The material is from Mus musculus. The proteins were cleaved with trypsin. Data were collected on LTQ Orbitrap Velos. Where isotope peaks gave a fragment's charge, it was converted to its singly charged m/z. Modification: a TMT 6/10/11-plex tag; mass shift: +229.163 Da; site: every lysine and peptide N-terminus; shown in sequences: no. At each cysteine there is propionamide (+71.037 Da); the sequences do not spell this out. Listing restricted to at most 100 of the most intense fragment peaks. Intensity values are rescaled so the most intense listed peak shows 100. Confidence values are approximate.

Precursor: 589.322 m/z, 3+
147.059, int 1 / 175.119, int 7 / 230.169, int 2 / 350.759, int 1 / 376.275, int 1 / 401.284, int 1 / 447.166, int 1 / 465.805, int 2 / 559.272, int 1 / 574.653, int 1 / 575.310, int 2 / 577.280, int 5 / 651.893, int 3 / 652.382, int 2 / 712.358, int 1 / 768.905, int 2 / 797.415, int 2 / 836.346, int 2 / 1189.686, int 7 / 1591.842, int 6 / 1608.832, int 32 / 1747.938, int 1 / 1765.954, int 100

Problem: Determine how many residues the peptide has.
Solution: The peptide is 11 residues long.

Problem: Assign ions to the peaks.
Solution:
175.119	y1
577.280	y4
712.358	y10^2
350.759	b2^2
401.284	b3^2
465.805	b4^2
1189.686	b7
651.893	b8^2
1591.842	b10
447.166	y3-NH3
559.272	y4-H2O
1765.954	parent
230.169	whole tag

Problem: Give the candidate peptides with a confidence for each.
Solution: LKTEGSDLCDR
Match confidence: very strong, 99%